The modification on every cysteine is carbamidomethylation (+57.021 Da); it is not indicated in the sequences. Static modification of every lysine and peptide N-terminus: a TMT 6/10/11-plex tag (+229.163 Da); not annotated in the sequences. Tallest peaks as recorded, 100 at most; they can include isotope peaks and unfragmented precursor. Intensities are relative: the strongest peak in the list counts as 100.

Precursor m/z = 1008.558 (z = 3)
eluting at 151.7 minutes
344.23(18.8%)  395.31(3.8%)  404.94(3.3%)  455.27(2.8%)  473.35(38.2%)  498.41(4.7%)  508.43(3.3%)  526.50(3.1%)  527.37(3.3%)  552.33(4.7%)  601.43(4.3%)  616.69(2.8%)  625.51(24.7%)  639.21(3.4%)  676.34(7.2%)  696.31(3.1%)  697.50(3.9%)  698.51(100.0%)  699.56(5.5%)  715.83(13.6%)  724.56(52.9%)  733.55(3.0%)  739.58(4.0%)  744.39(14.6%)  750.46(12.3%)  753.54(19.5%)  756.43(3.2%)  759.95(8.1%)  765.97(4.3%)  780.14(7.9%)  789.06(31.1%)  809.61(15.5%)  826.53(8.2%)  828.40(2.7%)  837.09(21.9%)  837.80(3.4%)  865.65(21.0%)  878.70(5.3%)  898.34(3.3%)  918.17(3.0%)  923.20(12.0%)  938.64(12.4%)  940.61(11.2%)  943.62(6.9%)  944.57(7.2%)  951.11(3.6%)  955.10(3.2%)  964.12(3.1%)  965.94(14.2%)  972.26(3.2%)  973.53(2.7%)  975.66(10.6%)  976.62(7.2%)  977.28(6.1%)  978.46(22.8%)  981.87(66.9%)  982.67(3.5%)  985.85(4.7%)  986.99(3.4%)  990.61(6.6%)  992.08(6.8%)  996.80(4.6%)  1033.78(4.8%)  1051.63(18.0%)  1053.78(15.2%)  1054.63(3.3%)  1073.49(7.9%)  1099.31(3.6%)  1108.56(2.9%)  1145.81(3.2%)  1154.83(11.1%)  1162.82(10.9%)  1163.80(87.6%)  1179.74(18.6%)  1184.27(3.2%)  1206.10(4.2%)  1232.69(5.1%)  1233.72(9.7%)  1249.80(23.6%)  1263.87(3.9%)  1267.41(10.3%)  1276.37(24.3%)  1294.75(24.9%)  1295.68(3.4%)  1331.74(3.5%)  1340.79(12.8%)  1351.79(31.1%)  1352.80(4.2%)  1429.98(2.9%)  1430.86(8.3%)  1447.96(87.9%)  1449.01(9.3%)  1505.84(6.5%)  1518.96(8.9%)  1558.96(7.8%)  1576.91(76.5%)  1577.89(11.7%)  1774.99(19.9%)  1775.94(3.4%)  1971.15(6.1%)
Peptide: NPGPTLELQDGPGAPTPVLNQPGAPK
Match confidence: 99%
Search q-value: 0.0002 | Organism: Homo sapiens | Observed mass: 3022.652 Da | Order not shown by the fragments: P2-G3, P4-T5, P12-G13, P15-T16, P17-V18, G23-A24, P25-K26
Fragment assignments: 698.51 = y5, 1447.96 = y12, 1163.80 = b21(2+), 1576.91 = b14, 724.56 = y12(2+), 473.35 = y2, 1351.79 = b11, 1294.75 = b10, 625.51 = y10(2+), 1276.37 = b24(2+), 1249.80 = y10, 837.09 = y15(2+), 865.65 = y16(2+), 1774.99 = b16, 753.54 = b13(2+), 344.23 = b1, 1179.74 = b9, 1051.63 = b8, 809.61 = b6, 1053.78 = y8, 744.39 = b13-H2O(2+), 1340.79 = y25(2+), 938.64 = b7, 923.20 = y17(2+), 1577.89 = b14 isotope, 940.61 = y7, 1154.83 = b21-H2O(2+), 1267.41 = b24-H2O(2+), 1449.01 = y12 isotope, 1518.96 = y13, 1430.86 = b12-H2O or y12-NH3, 826.53 = y6, 759.95 = y13(2+), 1505.84 = b13, 1971.15 = b18, 699.56 = y5 isotope, 498.41 = b3, 601.43 = y4, 1352.80 = b11 isotope, 1263.87 = y23(2+), 1295.68 = b10 isotope, 1775.94 = b16 isotope, 1054.63 = y8 isotope, 696.31 = b5, 1429.98 = y12-H2O

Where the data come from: The sample was taken from Homo sapiens. Digested with trypsin. Spectra were recorded on Orbitrap Fusion Lumos using CID fragmentation. Fragment masses are of low resolution, good to about 0.5 m/z.